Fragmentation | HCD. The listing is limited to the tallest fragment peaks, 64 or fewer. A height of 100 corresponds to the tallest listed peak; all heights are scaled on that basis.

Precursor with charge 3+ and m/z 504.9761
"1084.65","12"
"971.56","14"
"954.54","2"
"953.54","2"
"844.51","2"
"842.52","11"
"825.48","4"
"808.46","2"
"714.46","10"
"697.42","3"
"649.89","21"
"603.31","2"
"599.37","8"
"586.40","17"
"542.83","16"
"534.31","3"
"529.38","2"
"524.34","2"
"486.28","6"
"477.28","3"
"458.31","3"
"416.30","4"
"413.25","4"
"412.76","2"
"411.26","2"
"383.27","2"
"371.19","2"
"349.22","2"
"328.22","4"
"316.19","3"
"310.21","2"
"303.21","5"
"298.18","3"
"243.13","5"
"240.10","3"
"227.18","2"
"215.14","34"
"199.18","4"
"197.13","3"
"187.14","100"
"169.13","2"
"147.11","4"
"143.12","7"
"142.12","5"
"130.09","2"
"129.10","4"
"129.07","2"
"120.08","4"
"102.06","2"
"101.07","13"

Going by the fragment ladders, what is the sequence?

Precursor m/z 504.9761 at 3+ works out to 1511.906 Da neutral mass.

Stepping through the y ions from the C-terminus, beginning from water plus a proton (19.018):
y1 147.11: +128.09 = K
y2 303.21: +156.10 = R
y3 416.30: +113.09 = L/I
y4 529.38: +113.08 = L/I
y5 586.40: +57.02 = G
y6 714.46: +128.06 = Q
y7 842.52: +128.06 = Q
y8 971.56: +129.04 = E
y9 1084.65: +113.09 = L/I
Mass difference, last y ion to MH+: 428.26 = an unassigned stretch

For the b series, read from the N-terminus and start from a proton (1.007):
b2 215.14: +214.13 = tentatively L/I + T, order unknown
b3 316.19: +101.05 = T

b 316.19 plus y 1084.65 differs from the neutral mass plus two protons by 113.08 = L/I

Together the steps give [gap 214.13]TLLEQQGLLRK, with each open stretch written as its mass. Read L as L or I.

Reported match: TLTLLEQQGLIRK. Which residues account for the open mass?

TL weighs 214.132, for the gap of 214.13.
Whole peptide: calculated 1511.904 Da, measured 1511.906.

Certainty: high
Peak assignments: a2 at 187.14 | b2 at 215.14 | y11 2+ at 649.89 | y5 at 586.40 | y9 2+ at 542.83 | y8 at 971.56 | Imm-Q at 101.07 | y9 at 1084.65 | y7 at 842.52 | y6 at 714.46 | y10 2+ at 599.37 | y8 2+ at 486.28 | y2 at 303.21 | LE internal at 243.13 | LL-CO internal at 199.18 | LTL internal at 328.22 | y7-NH3 2+ at 413.25 | y3 at 416.30 | y1-H2O at 129.10 | y1 at 147.11 | b3-H2O at 298.18 | y8-H2O 2+ at 477.28 | b2-H2O at 197.13 | y9-NH3 2+ at 534.31 | b3 at 316.19 | LL internal at 227.18 | b4-H2O at 411.26 | y8-NH3 at 954.54 | y6-NH3 2+ at 349.22 | y1-NH3 at 130.09 | y4 at 529.38 | Imm-E at 102.06 | LTL-H2O internal at 310.21 | LEQ internal at 371.19 | b5-H2O at 524.34